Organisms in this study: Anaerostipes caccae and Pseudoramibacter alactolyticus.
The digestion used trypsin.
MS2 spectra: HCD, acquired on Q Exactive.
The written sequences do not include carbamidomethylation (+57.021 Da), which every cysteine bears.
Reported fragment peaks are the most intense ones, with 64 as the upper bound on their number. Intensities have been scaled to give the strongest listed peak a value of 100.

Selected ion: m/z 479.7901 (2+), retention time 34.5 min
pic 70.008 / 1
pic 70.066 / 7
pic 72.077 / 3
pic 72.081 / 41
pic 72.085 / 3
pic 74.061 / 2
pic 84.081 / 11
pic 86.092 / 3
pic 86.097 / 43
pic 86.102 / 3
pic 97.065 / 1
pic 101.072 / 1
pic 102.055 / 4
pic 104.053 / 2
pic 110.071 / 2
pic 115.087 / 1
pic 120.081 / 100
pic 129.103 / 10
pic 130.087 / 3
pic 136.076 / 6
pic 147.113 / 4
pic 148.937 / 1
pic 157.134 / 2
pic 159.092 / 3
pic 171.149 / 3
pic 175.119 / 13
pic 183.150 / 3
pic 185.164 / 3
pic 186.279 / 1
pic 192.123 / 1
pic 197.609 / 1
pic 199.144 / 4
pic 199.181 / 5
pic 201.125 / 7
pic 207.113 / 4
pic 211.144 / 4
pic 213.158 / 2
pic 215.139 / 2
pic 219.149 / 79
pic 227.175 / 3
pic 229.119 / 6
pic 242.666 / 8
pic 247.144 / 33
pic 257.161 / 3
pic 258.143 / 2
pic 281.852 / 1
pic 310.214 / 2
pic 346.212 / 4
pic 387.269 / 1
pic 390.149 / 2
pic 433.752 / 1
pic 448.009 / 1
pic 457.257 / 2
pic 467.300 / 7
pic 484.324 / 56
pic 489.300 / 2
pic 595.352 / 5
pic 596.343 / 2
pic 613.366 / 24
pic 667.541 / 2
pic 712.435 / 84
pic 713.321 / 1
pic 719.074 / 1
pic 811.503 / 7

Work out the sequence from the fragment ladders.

Precursor m/z 479.7901, charge 2+, neutral mass 957.566 Da.

The y ladder begins at 19.018 (water plus a proton) and is read from the C-terminus:
y1 175.119: +156.101 = R
y3 387.269: +212.150 = possibly L/I + V (order not shown)
y4 484.324: +97.055 = P
y5 613.366: +129.042 = E
y6 712.435: +99.069 = V
y7 811.503: +99.068 = V
Going from the last y ion to the whole peptide (MH+): 147.07 = F

b-ion series, N-terminus onward, starting at 1.007 (a proton):
b2 247.144: +246.137 = possibly F + V (order not shown)
b3 346.212: +99.068 = V

Together the steps give FVVEP[212.150 Da]R, with each open stretch written as its mass.

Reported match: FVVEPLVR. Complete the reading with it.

212.150 = LV (calculated 212.152)
Total: 957.565 Da calculated, 957.566 Da from the precursor.

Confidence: 0.99
Fragment assignments: 70.066 [P immonium], 72.081 [V immonium], 86.097 [L/I immonium], 102.055 [E immonium], 120.081 [F immonium], 171.149 [VV-CO internal], 175.119 [y1], 183.150 [PL-CO internal], 185.164 [LV-CO internal], 199.144 [VV internal], 201.125 [VE-CO internal], 211.144 [PL internal], 213.158 [LV internal], 219.149 [a2], 229.119 [VE internal], 242.666 [y4^2+], 247.144 [b2], 257.161 [y2-NH3], 310.214 [PLV internal], 346.212 [b3], 387.269 [y3], 467.300 [y4-NH3], 484.324 [y4], 595.352 [y5-H2O], 596.343 [y5-NH3], 613.366 [y5], 712.435 [y6], 811.503 [y7]